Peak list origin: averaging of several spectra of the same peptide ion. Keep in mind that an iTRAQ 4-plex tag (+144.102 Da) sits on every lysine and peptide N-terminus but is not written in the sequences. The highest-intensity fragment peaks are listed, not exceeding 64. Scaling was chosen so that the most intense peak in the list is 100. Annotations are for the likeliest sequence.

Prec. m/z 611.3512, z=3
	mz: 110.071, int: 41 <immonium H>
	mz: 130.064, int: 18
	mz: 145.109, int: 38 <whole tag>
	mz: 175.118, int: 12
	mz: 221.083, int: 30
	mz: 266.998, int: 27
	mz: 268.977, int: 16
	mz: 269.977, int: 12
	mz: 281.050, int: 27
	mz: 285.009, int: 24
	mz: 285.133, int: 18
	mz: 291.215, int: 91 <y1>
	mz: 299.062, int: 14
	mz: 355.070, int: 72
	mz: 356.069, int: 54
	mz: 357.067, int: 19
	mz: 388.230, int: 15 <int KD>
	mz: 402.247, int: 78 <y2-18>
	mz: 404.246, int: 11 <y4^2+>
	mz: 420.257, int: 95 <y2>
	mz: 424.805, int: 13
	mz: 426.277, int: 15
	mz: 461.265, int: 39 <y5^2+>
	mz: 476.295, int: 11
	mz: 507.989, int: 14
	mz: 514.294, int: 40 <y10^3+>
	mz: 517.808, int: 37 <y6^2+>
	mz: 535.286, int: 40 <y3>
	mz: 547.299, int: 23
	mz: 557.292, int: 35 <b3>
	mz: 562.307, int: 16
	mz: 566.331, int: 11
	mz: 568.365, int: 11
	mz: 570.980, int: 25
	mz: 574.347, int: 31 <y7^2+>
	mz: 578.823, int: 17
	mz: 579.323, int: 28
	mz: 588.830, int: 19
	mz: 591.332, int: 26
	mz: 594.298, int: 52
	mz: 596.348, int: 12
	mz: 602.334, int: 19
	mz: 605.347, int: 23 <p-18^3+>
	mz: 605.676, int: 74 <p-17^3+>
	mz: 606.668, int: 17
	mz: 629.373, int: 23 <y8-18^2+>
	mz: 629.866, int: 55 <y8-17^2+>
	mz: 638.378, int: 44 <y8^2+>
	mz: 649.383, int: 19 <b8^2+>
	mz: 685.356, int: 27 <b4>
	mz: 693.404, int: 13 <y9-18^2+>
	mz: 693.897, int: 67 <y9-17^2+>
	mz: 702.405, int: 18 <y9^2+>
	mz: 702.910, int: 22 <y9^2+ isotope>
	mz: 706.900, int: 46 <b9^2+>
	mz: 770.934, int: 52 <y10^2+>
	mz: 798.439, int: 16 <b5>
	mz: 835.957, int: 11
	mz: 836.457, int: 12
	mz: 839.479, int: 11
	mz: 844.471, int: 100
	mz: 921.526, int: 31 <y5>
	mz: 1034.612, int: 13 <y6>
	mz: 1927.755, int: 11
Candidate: FHQQLINKDEK
P(correct): 0.99
Alternatives: nothing close
Molecular formula: C74[13C]9H134N21[15N]3O22; Calculated mass: 1831.0318 Da; Explained intensity: 58%; Backbone bonds with an ion: 10 of 10

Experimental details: The sample analysed here came from Plasmodium falciparum. The data were collected using HCD fragmentation.